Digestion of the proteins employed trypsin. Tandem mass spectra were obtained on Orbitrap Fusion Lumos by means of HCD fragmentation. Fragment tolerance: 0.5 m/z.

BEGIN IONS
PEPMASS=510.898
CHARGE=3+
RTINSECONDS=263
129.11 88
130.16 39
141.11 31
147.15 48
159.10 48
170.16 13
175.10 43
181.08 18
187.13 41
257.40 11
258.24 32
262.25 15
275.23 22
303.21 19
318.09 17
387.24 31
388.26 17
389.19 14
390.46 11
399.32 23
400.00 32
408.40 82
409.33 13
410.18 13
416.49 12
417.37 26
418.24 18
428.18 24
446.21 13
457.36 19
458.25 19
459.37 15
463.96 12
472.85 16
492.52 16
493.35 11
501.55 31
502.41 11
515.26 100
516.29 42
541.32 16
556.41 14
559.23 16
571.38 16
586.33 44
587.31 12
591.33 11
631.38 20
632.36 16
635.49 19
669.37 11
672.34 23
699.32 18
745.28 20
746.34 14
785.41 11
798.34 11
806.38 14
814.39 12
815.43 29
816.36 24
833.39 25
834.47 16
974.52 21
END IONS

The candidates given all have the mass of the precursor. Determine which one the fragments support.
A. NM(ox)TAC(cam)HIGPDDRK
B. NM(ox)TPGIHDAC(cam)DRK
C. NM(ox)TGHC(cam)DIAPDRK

NM(ox)TGHC(cam)DIAPDRK, labeled C. Totals of matched b and y ions: 5 for A, 5 for B and 14 for C.

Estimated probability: 0.99
Labelled peaks:
- y1-H2O, 129.11
- y1, 147.15
- y4++, 258.24
- b2, 262.25
- y2, 303.21
- y10+++, 390.46
- y4, 515.26
- y4 isotope, 516.29
- y9++, 556.41
- y5, 586.33
- y5 isotope, 587.31
- y11++, 635.49
- y6 or b6-H2O, 699.32
- y7, 814.39
- y8, 974.52